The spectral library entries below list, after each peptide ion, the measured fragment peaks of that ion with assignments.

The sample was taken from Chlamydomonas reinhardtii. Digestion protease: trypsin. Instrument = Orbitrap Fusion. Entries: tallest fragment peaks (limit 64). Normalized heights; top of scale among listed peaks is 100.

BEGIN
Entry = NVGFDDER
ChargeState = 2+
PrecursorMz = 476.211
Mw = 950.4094
  ProductMz abundance %  Annotation
    129.102          14
    136.062          14
    141.102          10
    147.113           8
    152.057          13
    159.384           8
    169.097          13
    175.119          11          y1
    183.910          10
    186.124          85          a2
    187.108           9
    205.484           8
    214.118          12          b2
    215.139           8
    218.724           8
    221.084          12
    232.319           8
    235.111          27
    248.467           8
    263.106          10
    265.266           8
    271.139           9          b3
    295.103          11
    304.161          33          y2
    315.114           8
    319.384           9
    330.621           8
    369.121          14
    401.312           9
    419.188          13          y3
    424.182          12
    429.376           8
    437.353           8
    437.624           9
    451.311           8
    451.380           8
    479.029           9
    488.976           8
    535.219           9
    567.939           9
    589.330           9
    614.612          10
    628.348           8
    630.244           8
    656.682           8
    659.662           9
    670.730           9
    674.311           8
    686.469           8
    688.399          22
    690.369           8
    698.880           9
    706.534          10
    738.305         100          y6
    780.116           8
    781.906           8
    789.543           8
    805.171           9
    831.691           8
    842.195          11
    847.358           9
    855.907           8
    947.459           8
    960.419           8
END
Match confidence: very strong

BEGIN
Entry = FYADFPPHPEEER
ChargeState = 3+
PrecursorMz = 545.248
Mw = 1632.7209
  ProductMz abundance %  Annotation
    120.081         100       imm F
    123.080           6
    129.102          24
    130.086           5
    136.076          76       imm Y
    147.112           8
    158.093           7      y1-NH3
    159.092           5
    175.118          17          y1
    283.143          49          a2
    304.161           8          y2
    398.683          10        y6++
    495.736          51        y8++
    659.295          32          y5
    796.356           7          y6
    893.407          44          y7
    990.468          19          y8
END
Match confidence: very strong

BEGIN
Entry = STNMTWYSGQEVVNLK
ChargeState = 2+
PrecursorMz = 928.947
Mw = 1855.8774
  ProductMz abundance %  Annotation
    233.848          24
    248.624          23
    303.129          47          b3
    313.070          25
    313.900          24
    329.127          34
    374.239          68          y3
    376.135          23
    407.843          25
    420.282          25
    434.170          34          b4
    436.343          25
    442.900          23
    453.329          28
    473.308          49          y4
    504.820          24
    518.190          23      b5-NH3
    529.494          25
    535.217          29          b5
    541.387          26
    552.396          24
    565.441          29
    567.097          24
    572.376          41          y5
    578.091          23
    597.134          23
    604.899          24
    616.978          25
    630.274          24
    634.448          27
    677.535          23
    703.284          27      b6-H2O
    704.305          23
    706.308          26
    726.725          24
    741.465          23
    825.523          23
    882.171          27
    886.497          46          y8
    921.621          27
    935.842          27
    972.088          23
    973.533          70          y9
   1011.497          25
   1044.855          24
   1112.940          25
   1130.717          25
   1136.596          99         y10
   1159.917          23
   1185.300          26
   1262.538          23
   1267.545          29
   1322.672         100         y11
   1371.979          26
   1388.194          29
   1397.274          23
   1423.724          24         y12
   1434.036          25
   1454.652          26
   1478.108          29
   1677.774          26
   1692.461          23
   1758.984          24
   1851.560          27
END
Match confidence: very strong

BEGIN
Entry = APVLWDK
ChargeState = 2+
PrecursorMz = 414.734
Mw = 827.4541
  ProductMz abundance %  Annotation
    120.081           8
    129.102          17      y1-H2O
    130.065           5
    130.086          15      y1-NH3
    141.102          43          a2
    147.113          29          y1
    150.767           7
    150.771           6
    150.784          18
    150.789           7
    150.793           6
    150.797           6
    150.801           5
    159.091          13       imm W
    169.097          25          b2
    169.134          54 internal PV-CO
    175.119           9
    185.115           5
    185.165           7 internal VL-CO
    197.128          39 internal PV
    213.159           6 internal VL
    221.074          12
    247.502           5
    262.139          39          y2
    268.165           6          b3
    272.175           5 internal LW-CO
    276.156           5
    285.086           8
    300.170          10 internal LW
    301.141           6
    302.113           6 internal WD
    310.212          10 internal PVL
    343.553           6
    350.135           5
    379.202           7
    379.215         100        y6++
    385.256           6
    448.219          42          y3
    462.957           5
    468.967           6
    496.046           5
    509.456           6
    514.266           7 internal VLWD
    518.904           6
    533.006           6
    539.196           6
    557.293           6
    561.303          74          y4
    585.099           6
    585.333           5
    596.217           7
    611.318           6 internal PVLWD
    648.858           5
    649.890           6
    660.372          63          y5
    666.050           5
    711.699           6
    712.739           5
    737.082           5
    748.235           6
    748.991           6
    756.947           6
    757.424          13          y6
    817.948           6
END
Match confidence: very strong

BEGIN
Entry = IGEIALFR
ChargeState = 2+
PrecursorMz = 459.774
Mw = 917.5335
  ProductMz abundance %  Annotation
    130.065          34
    150.785          23
    150.791           9
    150.803           9
    159.092          90
    170.060          11
    170.570           9
    171.113          29          b2
    175.119          14          y1
    175.144          27
    208.768          10
    215.618          11
    221.084          10
    226.320           9
    242.719          11
    250.742          10
    261.676           9
    276.191          17
    300.155          27          b3
    305.162          12      y2-NH3
    309.152           9
    313.976          10
    367.341           9
    368.955           9
    371.191          10 internal GEIA
    390.234          24
    401.612          18
    402.113          18
    415.610          37
    421.396           9
    439.548           9
    447.255          44
    453.510          13
    453.844          35
    458.154          27
    472.151          16
    473.937           9
    506.309          50          y4
    514.695          19
    528.694           9
    557.897           9
    564.206           9
    600.362           9
    600.720          19
    601.223          19
    616.990          10
    619.393          33          y5
    636.624          10
    694.246           9
    696.821          10
    698.362           9
    712.168           9
    714.918           9
    725.051           9
    726.176           9
    730.049           9
    739.469          10
    745.363           9
    748.435          30          y6
    798.234           9
    805.457         100          y7
    859.167          11
    872.844           9
    883.477           9
END
Match confidence: very strong

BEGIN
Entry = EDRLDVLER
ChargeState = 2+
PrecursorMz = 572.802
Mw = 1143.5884
  ProductMz abundance %  Annotation
    129.102          10
    136.062           8
    136.076         100
    147.112          12
    152.404           7
    154.222           9
    158.092           8      y1-NH3
    173.485          22
    175.119          21          y1
    202.086           8
    203.453           8
    243.135          10
    265.118          68
    290.523           8
    293.112          53
    304.731           8
    308.088           8
    337.700           7
    343.312           8
    364.149          10
    366.140           8
    387.275           8
    417.244          14          y3
    450.766          33        y7++
    450.797           8
    453.778           8
    463.912           7
    474.677           8
    480.248          12
    481.465           8
    508.280          30        y8++
    516.313          24          y4
    534.075           9
    545.579           8
    558.360           8
    563.795          54 precursor-H2O++
    564.288          23 precursor-NH3++
    602.819          10
    611.905           8
    629.289          25          b5
    631.340          19          y5
    658.658           9
    666.328          14
    686.378           8
    728.355          11          b6
    744.423          13          y6
    781.352          21
    788.393          26
    817.551           8
    841.438          14          b7
    852.392          57
    863.256           9
    936.915           8
    970.484          11          b8
    970.768           8
    981.432          20
   1033.395           8
   1086.673           8
   1092.916           8
   1093.314           9
   1109.360           8
   1117.880           8
   1147.178           8
   1155.625           8
END
Match confidence: very strong